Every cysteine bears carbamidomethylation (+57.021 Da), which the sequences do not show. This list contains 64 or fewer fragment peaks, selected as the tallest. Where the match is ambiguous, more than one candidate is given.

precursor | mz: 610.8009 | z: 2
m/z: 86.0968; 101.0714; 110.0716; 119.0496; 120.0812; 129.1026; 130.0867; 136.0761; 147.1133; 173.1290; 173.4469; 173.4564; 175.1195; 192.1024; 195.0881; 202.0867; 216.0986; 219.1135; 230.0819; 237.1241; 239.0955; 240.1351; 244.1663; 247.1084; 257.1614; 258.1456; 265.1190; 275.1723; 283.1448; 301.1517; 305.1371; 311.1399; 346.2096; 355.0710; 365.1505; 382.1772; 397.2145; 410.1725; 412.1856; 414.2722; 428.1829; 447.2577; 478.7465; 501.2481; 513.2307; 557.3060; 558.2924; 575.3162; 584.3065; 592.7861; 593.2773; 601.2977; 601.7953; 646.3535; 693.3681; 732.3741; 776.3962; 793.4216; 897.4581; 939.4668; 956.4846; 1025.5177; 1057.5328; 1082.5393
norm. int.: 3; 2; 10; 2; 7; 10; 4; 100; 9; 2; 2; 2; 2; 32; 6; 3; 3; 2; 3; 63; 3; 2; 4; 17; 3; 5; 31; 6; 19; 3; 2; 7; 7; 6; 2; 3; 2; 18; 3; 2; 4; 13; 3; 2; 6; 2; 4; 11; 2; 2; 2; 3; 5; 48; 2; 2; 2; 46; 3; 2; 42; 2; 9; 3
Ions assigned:
101.0714	immonium Q
120.0812	immonium F
129.1026	y1-H2O
130.0867	y1-NH3
136.0761	immonium Y
147.1133	y1
219.1135	FA internal
237.1241	a2
247.1084	b2-H2O
257.1614	y2-H2O
258.1456	y2-NH3
265.1190	b2
275.1723	y2
283.1448	YF-CO internal
301.1517	AQT internal
311.1399	YF internal
346.2096	y3
382.1772	YFA internal
397.2145	y7++
410.1725	b3-H2O
412.1856	TYF internal
428.1829	b3
447.2577	y4
478.7465	y8++
557.3060	y5-H2O
558.2924	y5-NH3
575.3162	y5
601.7953	precursor-H2O++
646.3535	y6
776.3962	y7-NH3
793.4216	y7
939.4668	y8-NH3
956.4846	y8
1057.5328	y9
Assignment: YTYFAQTAQK (confident, 99%)
Precursor error: -0.1 ppm
Share of listed intensity explained: 81%
Cleavages seen: 9 of 9
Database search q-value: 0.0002
Measured neutral mass: 1219.587 Da
Likely co-fragmented peptide: HGQGFAGLYNR (2+, m/z 610.30): y1 175.1195, b2 195.0881, y6 693.3681, y8 897.4581, y9 1025.5177, y10 1082.5393

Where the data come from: Conditions of this sample: organism: mouse cecal microbiota; treatment: 100% U-13C glucose labelling; medium: deoxygenated M9 medium with 0.3 g/L sodium thioglycolate; setting: anaerobic incubation. Digestion: trypsin. MS/MS on Orbitrap Fusion Lumos, fragmentation by HCD.